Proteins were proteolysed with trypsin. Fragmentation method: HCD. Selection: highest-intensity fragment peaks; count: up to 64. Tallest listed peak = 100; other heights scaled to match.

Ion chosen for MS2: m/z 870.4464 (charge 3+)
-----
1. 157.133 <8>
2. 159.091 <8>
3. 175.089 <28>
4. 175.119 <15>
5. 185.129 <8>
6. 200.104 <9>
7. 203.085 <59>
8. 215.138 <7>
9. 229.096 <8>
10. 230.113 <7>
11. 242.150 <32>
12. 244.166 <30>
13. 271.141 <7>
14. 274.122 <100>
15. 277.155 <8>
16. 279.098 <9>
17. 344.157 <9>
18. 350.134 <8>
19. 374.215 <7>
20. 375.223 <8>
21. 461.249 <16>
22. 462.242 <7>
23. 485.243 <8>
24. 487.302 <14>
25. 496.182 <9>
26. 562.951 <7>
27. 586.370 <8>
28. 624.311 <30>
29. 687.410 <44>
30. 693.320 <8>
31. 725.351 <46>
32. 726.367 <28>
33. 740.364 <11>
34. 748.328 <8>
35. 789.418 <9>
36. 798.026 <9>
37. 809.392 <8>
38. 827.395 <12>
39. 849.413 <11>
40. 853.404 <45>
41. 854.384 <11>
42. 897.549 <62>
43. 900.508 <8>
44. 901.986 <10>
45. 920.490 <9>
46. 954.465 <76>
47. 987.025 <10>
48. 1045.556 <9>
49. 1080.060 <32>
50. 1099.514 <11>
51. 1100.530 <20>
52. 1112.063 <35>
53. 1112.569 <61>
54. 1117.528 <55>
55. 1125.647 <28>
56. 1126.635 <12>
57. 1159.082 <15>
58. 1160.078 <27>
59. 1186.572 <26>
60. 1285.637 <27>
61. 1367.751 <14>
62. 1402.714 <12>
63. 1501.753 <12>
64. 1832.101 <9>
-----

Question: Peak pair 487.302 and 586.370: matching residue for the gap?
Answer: For a gap of 99.068, the match is valine (V), with residue mass 99.068.

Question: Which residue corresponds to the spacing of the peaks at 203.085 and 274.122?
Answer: Delta = 71.037; match: alanine (A) (residue mass 71.037).

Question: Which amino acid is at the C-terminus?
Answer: That is arginine (R).

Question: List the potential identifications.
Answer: MAALGEM[Oxidation]SGGIAHEINNPLTVIQAR (secure)

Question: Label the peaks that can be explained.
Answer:
175.089 a2
175.119 y1
203.085 b2
242.150 internal ALG
274.122 b3
374.215 y3
487.302 y4
586.370 y5
687.410 y6
897.549 y8
901.986 y17++
1080.060 y21-CH4SO++
1112.063 y21++
1112.569 y21++ 13C
1125.647 y10
1160.078 y22-NH3++
1367.751 y12

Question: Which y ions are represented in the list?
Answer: y1, y3, y4, y5, y6, y8, y10, y12, y17 and y21.

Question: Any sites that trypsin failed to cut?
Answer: Missed sites: 0.

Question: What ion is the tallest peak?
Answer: The peak at m/z 274.122 is assigned to b3, which represents the first 3 residues (MAA), charge 1+.